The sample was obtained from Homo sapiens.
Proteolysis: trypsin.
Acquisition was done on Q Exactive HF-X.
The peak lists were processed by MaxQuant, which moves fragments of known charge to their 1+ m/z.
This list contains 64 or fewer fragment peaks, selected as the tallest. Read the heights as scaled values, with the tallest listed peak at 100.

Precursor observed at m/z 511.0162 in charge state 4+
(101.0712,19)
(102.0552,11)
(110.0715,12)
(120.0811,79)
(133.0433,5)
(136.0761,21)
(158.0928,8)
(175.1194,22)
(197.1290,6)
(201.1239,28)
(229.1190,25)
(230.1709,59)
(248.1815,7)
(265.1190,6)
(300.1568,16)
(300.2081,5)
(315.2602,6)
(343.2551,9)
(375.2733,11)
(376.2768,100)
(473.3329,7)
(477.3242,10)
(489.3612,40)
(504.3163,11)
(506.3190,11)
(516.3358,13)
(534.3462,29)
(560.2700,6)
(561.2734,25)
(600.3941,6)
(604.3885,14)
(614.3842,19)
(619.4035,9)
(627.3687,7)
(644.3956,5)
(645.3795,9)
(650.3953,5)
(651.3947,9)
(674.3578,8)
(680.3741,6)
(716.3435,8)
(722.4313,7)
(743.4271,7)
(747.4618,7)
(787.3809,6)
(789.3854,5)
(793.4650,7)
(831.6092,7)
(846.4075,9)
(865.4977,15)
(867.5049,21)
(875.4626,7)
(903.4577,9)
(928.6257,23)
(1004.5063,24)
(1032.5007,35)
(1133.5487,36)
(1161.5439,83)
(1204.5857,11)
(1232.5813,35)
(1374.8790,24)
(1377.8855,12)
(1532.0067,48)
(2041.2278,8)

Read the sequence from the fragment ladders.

Given a precursor m/z of 511.0162 and a charge of 4+, the neutral mass equals 2040.036 Da.

Reading the y ions from the C-terminus, with water plus a proton (19.018) as the start:
y1 376.2768: +357.2590 = K(+229.16)
y2 477.3242: +101.0474 = T
y3 534.3462: +57.0220 = G
Interval from the last y ion to the full peptide (MH+): 1506.70 = a gap, left open

b ladder, starting at 1.007 for a proton, read from the N-terminus:
b ion 614.3842: +613.3769 = a gap, left open
b ion 743.4271: +129.0429 = E
b ion 903.4577: +160.0306 = C(+57.02)
b ion 1032.5007: +129.0430 = E
b ion 1161.5439: +129.0432 = E
b ion 1232.5813: +71.0374 = A

b 1232.5813 plus y 534.3462 differs from the neutral mass plus two protons by 275.12 = tentatively F + Q, order unknown

Sequence with mass gaps: <613.3769>EC(cam)EEA<275.12>GTK(tmt).

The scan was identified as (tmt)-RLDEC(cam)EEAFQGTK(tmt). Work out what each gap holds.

(tmt)-RLD weighs 613.375, for the gap of 613.3769.
FQ weighs 275.127, for the gap of 275.12.
Total: 2040.035 Da calculated, 2040.036 Da from the precursor.

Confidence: 0.99
What each peak is: {"imm(Q)": 101.0712, "imm(E)": 102.0552, "imm(F)": 120.0811, "imm(C(cam))": 133.0433, "tag ion": 230.1709, "y1": 376.2768, "y2": 477.3242, "y3-H2O": 516.3358, "y3": 534.3462, "b3": 614.3842, "y4-H2O": 644.3956, "y4-NH3": 645.3795, "b4": 743.4271, "a5": 875.4626, "b5": 903.4577, "a6": 1004.5063, "b6": 1032.5007, "a7": 1133.5487, "b7": 1161.5439, "a8": 1204.5857, "b8": 1232.5813}